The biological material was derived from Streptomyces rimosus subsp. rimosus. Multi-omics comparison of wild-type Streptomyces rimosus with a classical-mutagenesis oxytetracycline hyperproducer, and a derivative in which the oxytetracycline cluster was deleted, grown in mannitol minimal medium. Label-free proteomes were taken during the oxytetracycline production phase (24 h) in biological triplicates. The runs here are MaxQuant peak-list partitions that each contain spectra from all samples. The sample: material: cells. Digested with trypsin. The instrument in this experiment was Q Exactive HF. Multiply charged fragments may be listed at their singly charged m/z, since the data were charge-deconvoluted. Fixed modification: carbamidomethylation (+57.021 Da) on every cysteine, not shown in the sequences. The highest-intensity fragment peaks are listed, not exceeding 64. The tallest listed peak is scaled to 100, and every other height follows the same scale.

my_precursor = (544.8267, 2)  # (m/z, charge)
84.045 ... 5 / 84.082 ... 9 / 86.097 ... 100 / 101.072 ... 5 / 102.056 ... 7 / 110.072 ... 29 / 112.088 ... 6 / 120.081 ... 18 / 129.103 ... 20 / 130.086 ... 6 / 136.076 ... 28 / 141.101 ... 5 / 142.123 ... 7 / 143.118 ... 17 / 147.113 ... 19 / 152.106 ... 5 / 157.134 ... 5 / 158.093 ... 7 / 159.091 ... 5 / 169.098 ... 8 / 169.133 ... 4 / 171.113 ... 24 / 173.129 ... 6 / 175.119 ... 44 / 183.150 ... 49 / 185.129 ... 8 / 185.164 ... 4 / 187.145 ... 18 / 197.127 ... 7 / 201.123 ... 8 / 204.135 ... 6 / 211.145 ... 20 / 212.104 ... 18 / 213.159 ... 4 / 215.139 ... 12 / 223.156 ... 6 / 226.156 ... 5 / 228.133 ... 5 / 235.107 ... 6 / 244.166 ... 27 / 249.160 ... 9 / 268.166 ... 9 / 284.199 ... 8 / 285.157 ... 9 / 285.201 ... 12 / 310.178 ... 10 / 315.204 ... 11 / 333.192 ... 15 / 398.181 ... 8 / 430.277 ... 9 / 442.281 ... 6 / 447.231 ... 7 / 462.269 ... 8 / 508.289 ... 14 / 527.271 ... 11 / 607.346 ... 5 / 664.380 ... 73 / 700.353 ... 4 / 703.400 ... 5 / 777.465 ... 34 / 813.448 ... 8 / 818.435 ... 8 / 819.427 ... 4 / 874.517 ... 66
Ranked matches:
1. LTPLGVYAVR - 99%
Modified residues: none
Elemental formula: C51H85N13O13
Calculated monoisotopic mass: 1087.6390 Da
Backbone bonds with an ion: 5 of 9
Labelled peaks: y1 at 175.119, y4 at 508.289, y6 at 664.380, y7 at 777.465, y8 at 874.517, b2 at 215.139, y1-NH3 at 158.093, b2-H2O at 197.127, a2 at 187.145, a3 at 284.199, internal LG-CO at 143.118, internal LG at 171.113, internal PL-CO at 183.150, internal PL at 211.145, internal YA at 235.107, internal PLG at 268.166, immonium L/I at 86.097, immonium R-NH3 at 112.088, immonium Y at 136.076